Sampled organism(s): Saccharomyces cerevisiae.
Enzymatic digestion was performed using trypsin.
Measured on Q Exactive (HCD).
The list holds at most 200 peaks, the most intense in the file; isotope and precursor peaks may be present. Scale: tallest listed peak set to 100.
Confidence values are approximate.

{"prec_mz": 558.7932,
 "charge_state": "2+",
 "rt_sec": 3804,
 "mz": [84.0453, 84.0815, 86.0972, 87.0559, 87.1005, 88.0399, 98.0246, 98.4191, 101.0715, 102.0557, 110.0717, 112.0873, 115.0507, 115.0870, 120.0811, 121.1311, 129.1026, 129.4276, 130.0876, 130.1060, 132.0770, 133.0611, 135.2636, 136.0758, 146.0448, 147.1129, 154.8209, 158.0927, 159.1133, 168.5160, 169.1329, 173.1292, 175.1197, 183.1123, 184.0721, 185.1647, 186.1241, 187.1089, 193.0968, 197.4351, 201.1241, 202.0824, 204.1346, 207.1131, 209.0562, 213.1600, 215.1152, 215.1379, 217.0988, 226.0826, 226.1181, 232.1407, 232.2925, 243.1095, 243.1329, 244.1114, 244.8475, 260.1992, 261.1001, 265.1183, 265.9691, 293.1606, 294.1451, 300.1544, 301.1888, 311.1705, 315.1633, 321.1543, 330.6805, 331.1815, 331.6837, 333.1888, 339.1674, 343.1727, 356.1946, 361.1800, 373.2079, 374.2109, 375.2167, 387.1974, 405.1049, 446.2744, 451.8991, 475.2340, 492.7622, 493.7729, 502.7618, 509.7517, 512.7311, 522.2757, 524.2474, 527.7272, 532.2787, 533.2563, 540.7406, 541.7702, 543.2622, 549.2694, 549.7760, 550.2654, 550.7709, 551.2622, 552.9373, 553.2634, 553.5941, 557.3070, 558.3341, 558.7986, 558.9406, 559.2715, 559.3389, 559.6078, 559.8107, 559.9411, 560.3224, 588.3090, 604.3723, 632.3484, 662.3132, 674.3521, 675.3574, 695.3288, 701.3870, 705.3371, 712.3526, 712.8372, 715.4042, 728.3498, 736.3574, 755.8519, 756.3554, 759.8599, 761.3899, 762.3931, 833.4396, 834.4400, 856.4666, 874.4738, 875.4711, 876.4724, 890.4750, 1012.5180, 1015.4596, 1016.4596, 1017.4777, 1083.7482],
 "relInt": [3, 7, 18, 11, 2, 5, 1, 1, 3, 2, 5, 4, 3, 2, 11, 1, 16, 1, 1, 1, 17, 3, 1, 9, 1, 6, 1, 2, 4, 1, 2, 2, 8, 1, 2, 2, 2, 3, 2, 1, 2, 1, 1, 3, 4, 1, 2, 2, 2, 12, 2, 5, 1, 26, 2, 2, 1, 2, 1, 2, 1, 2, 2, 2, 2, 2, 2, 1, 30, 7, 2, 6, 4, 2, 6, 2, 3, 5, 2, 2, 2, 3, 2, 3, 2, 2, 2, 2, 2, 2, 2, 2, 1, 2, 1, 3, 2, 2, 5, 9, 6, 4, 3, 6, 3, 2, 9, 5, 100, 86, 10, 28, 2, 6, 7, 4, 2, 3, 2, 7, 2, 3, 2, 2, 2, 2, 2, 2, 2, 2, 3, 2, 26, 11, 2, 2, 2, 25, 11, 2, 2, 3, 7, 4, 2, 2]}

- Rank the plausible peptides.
  NQLSNNLTGR
ID confidence: almost certain

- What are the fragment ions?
  y_1: 175.12
y_2: 232.14
y_3: 333.19
y_4: 446.27
y_6: 674.35
y_7: 761.39
y_8: 874.47
b_2: 243.11
b_3: 356.19
y_1-NH3: 158.09
y_8-H2O: 856.47
y_9-H2O++: 492.76
b_2-NH3: 226.08
b_3-NH3: 339.17
a_1: 87.06
a_2: 215.12
imm. Q-NH3: 84.05
imm. L/I: 86.10
imm. Q: 101.07
imm. R-NH3: 112.09
imm. L/I iso1: 87.10
b_2 iso1: 244.11
y_6 iso1: 675.36
y_7 iso1: 762.39
y_8 iso1: 875.47
y_8 iso2: 876.47

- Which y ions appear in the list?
  y1, y2, y3, y4, y6, y7 and y8.

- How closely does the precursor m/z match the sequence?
  Referenced to the computed m/z of 558.7914, the error is +3.1 ppm.